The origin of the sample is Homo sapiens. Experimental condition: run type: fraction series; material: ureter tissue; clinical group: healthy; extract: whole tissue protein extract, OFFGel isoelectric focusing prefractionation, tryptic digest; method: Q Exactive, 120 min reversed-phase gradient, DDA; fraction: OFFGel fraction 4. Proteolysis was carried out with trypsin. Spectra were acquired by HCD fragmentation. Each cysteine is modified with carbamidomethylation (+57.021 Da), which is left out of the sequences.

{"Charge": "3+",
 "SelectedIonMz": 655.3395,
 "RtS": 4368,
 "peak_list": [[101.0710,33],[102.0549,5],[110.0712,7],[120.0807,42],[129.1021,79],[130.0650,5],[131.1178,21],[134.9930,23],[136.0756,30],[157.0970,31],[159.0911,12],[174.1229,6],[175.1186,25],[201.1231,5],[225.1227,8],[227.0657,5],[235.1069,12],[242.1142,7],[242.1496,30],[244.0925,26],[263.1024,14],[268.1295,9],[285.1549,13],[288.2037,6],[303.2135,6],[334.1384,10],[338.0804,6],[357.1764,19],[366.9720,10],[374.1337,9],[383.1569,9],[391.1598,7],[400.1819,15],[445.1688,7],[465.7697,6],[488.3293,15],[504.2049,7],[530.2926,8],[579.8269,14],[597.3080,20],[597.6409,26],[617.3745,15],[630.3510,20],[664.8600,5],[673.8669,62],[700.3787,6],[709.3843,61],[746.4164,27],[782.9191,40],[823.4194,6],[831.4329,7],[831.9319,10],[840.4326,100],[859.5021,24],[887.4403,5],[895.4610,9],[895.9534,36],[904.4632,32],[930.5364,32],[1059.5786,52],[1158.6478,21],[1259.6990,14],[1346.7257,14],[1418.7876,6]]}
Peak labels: {"y1": 175.12, "y2": 303.21, "y4": 488.33, "y5": 617.37, "y6": 746.42, "y7": 859.50, "y8": 930.54, "y8^2+": 465.77, "y9": 1059.58, "y9^2+": 530.29, "y10": 1158.65, "y10^2+": 579.83, "y11": 1259.70, "y11^2+": 630.35, "y12": 1346.73, "y12^2+": 673.87, "y13^2+": 709.38, "y14^2+": 782.92, "y15^2+": 840.43, "y16^2+": 904.46, "b1": 157.10, "b2": 285.15, "b3": 400.18, "y12-H2O^2+": 664.86, "y13-H2O^2+": 700.38, "y15-H2O^2+": 831.43, "y16-NH3^2+": 895.95, "b2-NH3": 268.13, "b3-NH3": 383.16, "a1": 129.10, "int TV": 201.12, "int DF-CO": 235.11, "int QD": 244.09, "int DF": 263.10, "int DFA": 334.14, "int QDF": 391.16, "immonium Q": 101.07, "immonium E": 102.05, "immonium F": 120.08, "y15-H2O^2+ isotope": 831.93}
Peptide: (carb)-LQDFASTVEALEEGKKR, high
Modified residues: carbamylation on the N-terminus; Calculated mass: 1963.0011 Da; Error: -2.2 ppm; Share of listed intensity explained: 77%; Source protein: Myosin-11 (MYH11, P35749); Measured neutral mass: 1962.997 Da